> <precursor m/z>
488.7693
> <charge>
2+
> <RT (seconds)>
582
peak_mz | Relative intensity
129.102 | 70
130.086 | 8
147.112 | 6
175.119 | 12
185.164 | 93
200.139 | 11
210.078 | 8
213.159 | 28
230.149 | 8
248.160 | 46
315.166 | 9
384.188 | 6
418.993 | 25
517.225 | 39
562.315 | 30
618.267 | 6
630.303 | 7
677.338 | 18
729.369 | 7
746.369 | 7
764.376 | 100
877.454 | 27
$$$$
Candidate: VLSDAKDTK
Confidence: almost certain, 99%
Alternatives: -
Mods: none; Elemental formula: C41H73N11O16; Explained intensity: 82%; Bond coverage: 6 of 8; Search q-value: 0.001; Protein match: Uncharacterized protein (AFUB_097500, B0YE15); Position in protein: 225-233; Observed mass: 975.524 Da; Order not shown by the fragments: A5-D7
Peak labels: y1-H2O (129.102); y1-NH3 (130.086); y1 (147.112); a2 (185.164); internal-AK (200.139); b2 (213.159); y2-H2O (230.149); y2 (248.160); internal-DAK (315.166); y5 (562.315); y6 (677.338); b7 (729.369); y7-H2O (746.369); y7 (764.376); y8 (877.454)

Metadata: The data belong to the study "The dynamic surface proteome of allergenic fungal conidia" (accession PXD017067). Proteins were digested with trypsin. The measurements were made on Q Exactive.